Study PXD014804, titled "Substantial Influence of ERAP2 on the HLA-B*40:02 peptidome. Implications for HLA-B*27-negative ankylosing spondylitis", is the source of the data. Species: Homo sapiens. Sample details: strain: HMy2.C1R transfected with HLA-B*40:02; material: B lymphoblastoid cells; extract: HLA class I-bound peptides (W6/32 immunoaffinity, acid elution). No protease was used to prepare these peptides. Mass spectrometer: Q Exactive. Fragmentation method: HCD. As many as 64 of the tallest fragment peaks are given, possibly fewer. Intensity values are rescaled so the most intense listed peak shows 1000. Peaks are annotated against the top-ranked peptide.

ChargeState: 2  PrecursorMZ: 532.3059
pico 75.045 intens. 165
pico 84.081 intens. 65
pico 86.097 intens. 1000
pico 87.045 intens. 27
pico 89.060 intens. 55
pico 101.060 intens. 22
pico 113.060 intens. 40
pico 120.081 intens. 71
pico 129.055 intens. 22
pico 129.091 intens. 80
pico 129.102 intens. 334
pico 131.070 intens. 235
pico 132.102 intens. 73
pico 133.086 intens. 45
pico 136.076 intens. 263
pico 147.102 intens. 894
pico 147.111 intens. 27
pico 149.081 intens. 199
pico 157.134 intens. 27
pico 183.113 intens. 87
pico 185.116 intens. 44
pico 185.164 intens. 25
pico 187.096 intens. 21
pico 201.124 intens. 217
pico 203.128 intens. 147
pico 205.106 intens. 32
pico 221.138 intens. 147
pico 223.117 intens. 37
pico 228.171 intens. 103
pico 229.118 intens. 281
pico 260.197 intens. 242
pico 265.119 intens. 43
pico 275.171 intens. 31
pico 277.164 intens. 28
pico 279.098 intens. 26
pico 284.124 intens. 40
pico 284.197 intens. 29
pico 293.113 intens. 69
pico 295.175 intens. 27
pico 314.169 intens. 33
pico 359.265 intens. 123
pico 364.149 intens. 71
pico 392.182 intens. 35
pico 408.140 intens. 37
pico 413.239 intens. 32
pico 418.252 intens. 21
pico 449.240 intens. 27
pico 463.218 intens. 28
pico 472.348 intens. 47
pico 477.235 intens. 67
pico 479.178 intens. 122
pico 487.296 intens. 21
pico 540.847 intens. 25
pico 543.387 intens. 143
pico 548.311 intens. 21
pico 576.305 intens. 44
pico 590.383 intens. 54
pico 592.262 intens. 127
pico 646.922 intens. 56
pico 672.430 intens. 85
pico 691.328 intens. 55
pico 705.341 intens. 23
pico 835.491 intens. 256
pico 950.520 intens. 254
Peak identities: Imm-K-17 = 84.081; Imm-L/I = 86.097; y1 = 132.102; Imm-Y = 136.076; a2 = 201.124; internal-VK = 228.171; b2 = 229.118; y2 = 260.197; internal-YE-28 = 265.119; internal-DY = 279.098; internal-AIV = 284.197; internal-YE = 293.113; internal-EAI = 314.169; y3 = 359.265; internal-YEA = 364.149; b3 = 392.182; internal-DYE = 408.140; internal-EAIV = 413.239; y7^2+ = 418.252; y4 = 472.348; internal-YEAI = 477.235; internal-DYEA = 479.178; y5 = 543.387; b5 = 592.262; y6 = 672.430; b6 = 705.341; y7 = 835.491; y8 = 950.520
Candidate: IDYEAIVKL
Estimated confidence: almost certain
Mods: none
Molecular formula: C50H82N10O15
Theoretical neutral mass: 1062.5961 Da
Cleavages seen: 8 of 8
Protein match: 26S proteasome regulatory subunit 10B (PSMC6, P62333)
Location: 326-334
Measured neutral mass: 1062.597 Da
Order not shown by the fragments: none